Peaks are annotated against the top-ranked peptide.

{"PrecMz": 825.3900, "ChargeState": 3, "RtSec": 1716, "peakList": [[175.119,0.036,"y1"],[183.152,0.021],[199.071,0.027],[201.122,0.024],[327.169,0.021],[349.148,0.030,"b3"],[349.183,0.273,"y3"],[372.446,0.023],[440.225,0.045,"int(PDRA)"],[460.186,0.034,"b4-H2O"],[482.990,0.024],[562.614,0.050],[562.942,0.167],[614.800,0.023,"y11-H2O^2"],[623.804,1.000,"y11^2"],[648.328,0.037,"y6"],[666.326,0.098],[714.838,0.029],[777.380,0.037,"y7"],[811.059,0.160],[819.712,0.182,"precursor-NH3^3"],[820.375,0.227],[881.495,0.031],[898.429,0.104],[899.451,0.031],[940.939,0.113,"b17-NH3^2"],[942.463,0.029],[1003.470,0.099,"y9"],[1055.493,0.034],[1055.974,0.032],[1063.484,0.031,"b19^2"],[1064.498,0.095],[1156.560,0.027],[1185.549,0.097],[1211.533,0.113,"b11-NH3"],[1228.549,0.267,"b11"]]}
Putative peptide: [Carbamyl]-AFSEVPDRAPDSRPEEALDSSR
Reliability: 90%
Runners-up: none close
PTMs: carbamylation on the N-terminus
Theoretical neutral mass: 2473.1470 Da
Mass error: +0.5 ppm
Share of listed intensity explained: 63%
Bond coverage: 7 of 21
Source protein: Transmembrane protein 119 (TMEM119, Q4V9L6)
Location: 149-170
Taxon: Homo sapiens

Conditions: The sample derives from Homo sapiens. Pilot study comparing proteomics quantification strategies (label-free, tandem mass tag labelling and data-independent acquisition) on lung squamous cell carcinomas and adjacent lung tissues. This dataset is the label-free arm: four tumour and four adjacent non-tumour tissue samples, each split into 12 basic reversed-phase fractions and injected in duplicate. The sample: material: lung tissue; clinical group: adjacent non-tumor lung; method: label-free LC-MS/MS, Q Exactive, basic reversed-phase fractionation; fraction: bRPLC fraction 04. The digesting enzyme was trypsin. The peptide ions were fragmented by HCD.